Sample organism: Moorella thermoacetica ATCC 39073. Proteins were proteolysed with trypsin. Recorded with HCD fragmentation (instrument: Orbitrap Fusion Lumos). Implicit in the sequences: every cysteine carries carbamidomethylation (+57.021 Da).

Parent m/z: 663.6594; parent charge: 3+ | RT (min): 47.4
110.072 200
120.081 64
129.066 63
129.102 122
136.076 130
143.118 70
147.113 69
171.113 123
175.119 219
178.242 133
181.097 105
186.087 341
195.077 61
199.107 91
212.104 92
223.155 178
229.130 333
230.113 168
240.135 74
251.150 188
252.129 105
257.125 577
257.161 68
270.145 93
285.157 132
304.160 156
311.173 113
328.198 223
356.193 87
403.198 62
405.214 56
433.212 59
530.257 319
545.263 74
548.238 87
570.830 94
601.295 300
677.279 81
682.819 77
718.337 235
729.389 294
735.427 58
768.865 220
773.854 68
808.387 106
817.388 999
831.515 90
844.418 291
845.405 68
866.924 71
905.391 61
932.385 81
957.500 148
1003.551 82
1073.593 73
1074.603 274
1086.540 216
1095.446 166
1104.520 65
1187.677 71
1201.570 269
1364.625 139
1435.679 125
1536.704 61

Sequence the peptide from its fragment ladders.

At charge 3+, a precursor m/z of 663.6594 gives a neutral mass of 1987.956 Da.

For the y series, read from the C-terminus and start from water plus a proton (19.018):
y1 175.119: +156.101 = R
y2 304.160: +129.041 = E
y4 530.257: +226.097 = perhaps E + P (order unknown)
y5 601.295: +71.038 = A
y6 729.389: +128.094 = K
y7 844.418: +115.029 = D
y8 957.500: +113.082 = L/I
y9 1086.540: +129.040 = a mass that would fit E
y10 1201.570: +115.030 = D
y11 1364.625: +163.055 = Y
y12 1435.679: +71.054 = A
Last y ion to whole peptide (MH+): 553.28 = a gap that this step does not resolve

From a start of one proton (1.007), the b ions read from the N-terminal end:
b? 129.066: +128.059 = perhaps Q, or A + G (order unknown)
b? 186.087: +57.021 = G
b? 257.125: +71.038 = A
b? 356.193: +99.068 = V

b 356.193 plus y 1435.679 differs from the neutral mass plus two protons by 198.10 = perhaps P + T (order unknown)

Combined: [gap 128.059]GAV[gap 198.10]AYD[gap 129.040]LDKA[gap 226.097]ER. These steps give only the mass of each gap. Each L may be isoleucine.

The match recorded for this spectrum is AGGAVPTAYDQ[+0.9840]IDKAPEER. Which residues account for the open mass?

AG weighs 128.059, for the gap of 128.059.
PT weighs 198.100, for the gap of 198.10.
Q[+0.9840] weighs 129.043, for the gap of 129.040.
PE weighs 226.095, for the gap of 226.097.
Total: 1987.949 Da calculated, 1987.956 Da from the precursor.

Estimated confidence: secure
Explained peaks: 129.07: b2; 136.08: imm(Y); 143.12: AV-CO internal; 171.11: AV internal; 175.12: y1; 181.10: PT-H2O internal; 186.09: b3; 199.11: PT internal; 229.13: a4; 257.13: b4; 270.15: PTA internal; 285.16: GGAV internal; 304.16: y2; 328.20: a5; 356.19: b5; 433.21: PTAY internal; 530.26: y4; 548.24: PTAYD internal; 601.30: y5; 677.28: PTAYDQ[+0.9840] internal; 682.82: y11^2; 718.34: y12^2; 729.39: y6; 768.87: y13^2; 808.39: y14-H2O^2; 817.39: y14^2; 844.42: y7; 866.92: y15^2; 957.50: y8; 1086.54: y9; 1201.57: y10; 1364.63: y11; 1435.68: y12; 1536.70: y13